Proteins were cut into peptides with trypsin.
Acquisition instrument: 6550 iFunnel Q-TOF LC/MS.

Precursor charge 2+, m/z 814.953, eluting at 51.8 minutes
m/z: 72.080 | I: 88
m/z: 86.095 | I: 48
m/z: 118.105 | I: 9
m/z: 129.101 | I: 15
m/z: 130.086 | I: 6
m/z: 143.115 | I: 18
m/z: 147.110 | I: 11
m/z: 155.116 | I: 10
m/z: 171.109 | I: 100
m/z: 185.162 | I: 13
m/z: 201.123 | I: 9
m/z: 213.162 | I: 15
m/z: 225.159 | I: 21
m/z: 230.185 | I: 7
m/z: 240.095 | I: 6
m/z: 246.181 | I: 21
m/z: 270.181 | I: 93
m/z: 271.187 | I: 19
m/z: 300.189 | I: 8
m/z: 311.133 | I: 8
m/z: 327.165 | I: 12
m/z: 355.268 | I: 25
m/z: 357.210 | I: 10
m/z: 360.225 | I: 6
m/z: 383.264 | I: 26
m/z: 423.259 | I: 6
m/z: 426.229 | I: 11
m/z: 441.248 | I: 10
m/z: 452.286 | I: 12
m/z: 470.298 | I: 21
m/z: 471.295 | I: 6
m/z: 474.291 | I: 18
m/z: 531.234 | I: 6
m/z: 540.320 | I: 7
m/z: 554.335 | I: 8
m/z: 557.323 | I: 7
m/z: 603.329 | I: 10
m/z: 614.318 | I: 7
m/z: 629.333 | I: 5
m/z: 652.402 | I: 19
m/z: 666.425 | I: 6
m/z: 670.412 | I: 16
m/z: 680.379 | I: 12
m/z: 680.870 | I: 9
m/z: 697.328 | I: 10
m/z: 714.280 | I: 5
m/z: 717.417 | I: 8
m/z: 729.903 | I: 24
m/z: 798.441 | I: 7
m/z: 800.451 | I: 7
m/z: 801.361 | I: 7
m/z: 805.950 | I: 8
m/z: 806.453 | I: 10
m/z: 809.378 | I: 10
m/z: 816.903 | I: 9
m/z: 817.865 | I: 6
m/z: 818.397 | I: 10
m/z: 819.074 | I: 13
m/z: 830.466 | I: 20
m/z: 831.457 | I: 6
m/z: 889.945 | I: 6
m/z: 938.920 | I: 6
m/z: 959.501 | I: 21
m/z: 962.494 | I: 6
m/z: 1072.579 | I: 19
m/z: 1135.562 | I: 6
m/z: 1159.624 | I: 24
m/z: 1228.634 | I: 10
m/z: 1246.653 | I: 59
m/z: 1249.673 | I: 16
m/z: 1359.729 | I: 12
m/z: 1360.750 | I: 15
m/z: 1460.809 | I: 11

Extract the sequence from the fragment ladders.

Since the precursor at m/z 814.953 has charge 2+, its neutral mass is 1627.891 Da.

Series: y; read from: C-terminus; start: water plus a proton (19.018):
y1 147.110: +128.092 = K
y2 246.181: +99.071 = V
y4 474.291: +228.110 = tentatively D + L/I, or E + V, or M + P, order unknown
y5 603.329: +129.038 = E
y7 830.466: +227.137 = tentatively A + R, or L/I + N, or Q + V, order unknown
y8 959.501: +129.035 = E
y9 1072.579: +113.078 = L/I
y10 1159.624: +87.045 = S
y11 1246.653: +87.029 = S
y12 1359.729: +113.076 = L/I
Mass difference, last y ion to MH+: 269.17 = tentatively L/I + R, order unknown

The b series goes from the N-terminus, and its starting value is a proton (1.007):
b2 171.109: +170.102 = tentatively A + V, or G + L/I, order unknown
b3 270.181: +99.072 = V
b4 383.264: +113.083 = L/I
b5 470.298: +87.034 = S
b6 557.323: +87.025 = S
b7 670.412: +113.089 = L/I

These steps get as far as <gap 170.102>VLSSLE<gap 227.137>E<gap 228.110>VK, leaving the gaps open. L is written for L/I.

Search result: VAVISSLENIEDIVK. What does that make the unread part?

VA accounts for the 170.102 gap (calc. 170.106).
NI accounts for the 227.137 gap (calc. 227.127).
DI accounts for the 228.110 gap (calc. 228.111).
The peptide's calculated mass is 1627.903 Da.

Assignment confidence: 0.99
Identified fragments: 147.110: y1 +K, 246.181: y2 +V, 474.291: y4 +DI, 603.329: y5 +E, 830.466: y7 +NI, 959.501: y8 +E, 1072.579: y9 +L, 1159.624: y10 +S, 1246.653: y11 +S, 1359.729: y12 +I, 680.379: y12 2+, 729.903: y13 2+ +V, 171.109: b2 +VA, 270.181: b3 +V, 383.264: b4 +I, 470.298: b5 +S, 557.323: b6 +S, 670.412: b7 +L, 129.101: y1-H2O, 130.086: y1-NH3, 1228.634: y11-H2O, 452.286: b5-H2O, 652.402: b7-H2O, 143.115: a2, 355.268: a4, 805.950: parent-H2O 2+, 806.453: parent-NH3 2+, 201.123: internal IS, 300.189: internal VIS, 72.080: imm. V, 86.095: imm. L/I